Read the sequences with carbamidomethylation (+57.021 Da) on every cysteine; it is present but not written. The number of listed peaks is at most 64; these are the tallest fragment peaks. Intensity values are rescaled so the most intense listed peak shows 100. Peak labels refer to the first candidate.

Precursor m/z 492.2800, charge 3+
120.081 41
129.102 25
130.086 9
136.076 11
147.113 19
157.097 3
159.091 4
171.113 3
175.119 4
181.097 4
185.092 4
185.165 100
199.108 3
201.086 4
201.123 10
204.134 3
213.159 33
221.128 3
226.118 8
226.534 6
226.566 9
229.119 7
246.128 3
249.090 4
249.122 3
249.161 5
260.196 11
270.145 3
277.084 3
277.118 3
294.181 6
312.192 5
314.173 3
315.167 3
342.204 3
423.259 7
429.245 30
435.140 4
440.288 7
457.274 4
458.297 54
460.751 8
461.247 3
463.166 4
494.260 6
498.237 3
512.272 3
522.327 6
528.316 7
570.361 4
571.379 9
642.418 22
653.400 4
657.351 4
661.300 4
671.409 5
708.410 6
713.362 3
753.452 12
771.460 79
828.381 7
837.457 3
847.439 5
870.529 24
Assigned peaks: 147.113: y1, 204.134: y2, 429.245: y4, 528.316: y5, 657.351: y6, 457.274: b4, 570.361: b5, 671.409: b6, 129.102: y1-H2O, 130.086: y1-NH3, 315.167: y3-NH3, 120.081: b2-H2O 2+, 653.400: b6-H2O
Candidates:
1) KQLSLTFEVPQGK 0.99
Formula: C67H111N17O20 | Calculated monoisotopic mass: 1473.8191 Da | Matched intensity: 23% | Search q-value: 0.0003 | From protein: AAA family ATPase (CBS1_05155, A0ABX5QRX4) | Position in protein: 785-797 | Species: Fervidobacterium changbaicum

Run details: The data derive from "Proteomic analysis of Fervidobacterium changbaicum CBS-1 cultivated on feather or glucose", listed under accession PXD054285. Material from Fervidobacterium changbaicum was analysed. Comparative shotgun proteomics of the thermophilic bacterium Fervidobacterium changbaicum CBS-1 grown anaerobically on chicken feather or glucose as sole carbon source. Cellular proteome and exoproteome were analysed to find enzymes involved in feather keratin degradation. Sample details: strain: CBS-1; genome: CP026721. The peptides come from proteins digested with trypsin. Which instrument? Orbitrap Exploris 480.